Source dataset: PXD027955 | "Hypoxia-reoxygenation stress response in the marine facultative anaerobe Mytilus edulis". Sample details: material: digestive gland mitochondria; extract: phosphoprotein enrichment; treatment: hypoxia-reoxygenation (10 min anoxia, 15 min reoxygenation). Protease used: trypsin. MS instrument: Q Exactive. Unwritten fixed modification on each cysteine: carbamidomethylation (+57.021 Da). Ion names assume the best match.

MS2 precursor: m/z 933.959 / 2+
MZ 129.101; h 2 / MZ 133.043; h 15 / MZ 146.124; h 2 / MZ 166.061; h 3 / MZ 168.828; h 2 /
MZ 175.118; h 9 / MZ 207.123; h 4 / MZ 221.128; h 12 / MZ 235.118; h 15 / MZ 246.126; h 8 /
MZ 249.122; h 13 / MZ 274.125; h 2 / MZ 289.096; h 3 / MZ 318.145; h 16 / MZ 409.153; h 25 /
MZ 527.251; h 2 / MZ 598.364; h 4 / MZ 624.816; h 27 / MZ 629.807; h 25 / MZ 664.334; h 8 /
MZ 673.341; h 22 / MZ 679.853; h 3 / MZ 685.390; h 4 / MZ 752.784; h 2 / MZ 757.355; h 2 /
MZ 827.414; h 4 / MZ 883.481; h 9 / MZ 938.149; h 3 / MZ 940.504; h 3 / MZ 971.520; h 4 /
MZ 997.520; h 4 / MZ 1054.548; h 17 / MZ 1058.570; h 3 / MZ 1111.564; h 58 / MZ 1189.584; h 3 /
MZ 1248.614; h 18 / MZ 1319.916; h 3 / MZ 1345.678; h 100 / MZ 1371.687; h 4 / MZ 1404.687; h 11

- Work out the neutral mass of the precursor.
  The neutral mass is 1865.903 Da, from (m/z − 1.00728) × 2.

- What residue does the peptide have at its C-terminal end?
  R, arginine.

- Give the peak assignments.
  - 175.118: y1
- 598.364: y6
- 883.481: y9
- 940.504: y10
- 997.520: y11
- 1054.548: y12
- 1111.564: y13
- 1248.614: y14
- 624.816: y14 2+
- 1345.678: y15
- 673.341: y15 2+
- 249.122: b2
- 409.153: b3
- 221.128: a2
- 207.123: internal-PH-CO
- 235.118: internal-PH
- 133.043: imm. C(cam)

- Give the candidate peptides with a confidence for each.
  TFCIPHGGGGPGMGPIGVR
Confidence: 99%

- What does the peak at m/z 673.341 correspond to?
  The ion observed at m/z 673.341 is y15 2+. It represents the last 15 residues (PHGGGGPGMGPIGVR), charge 2+.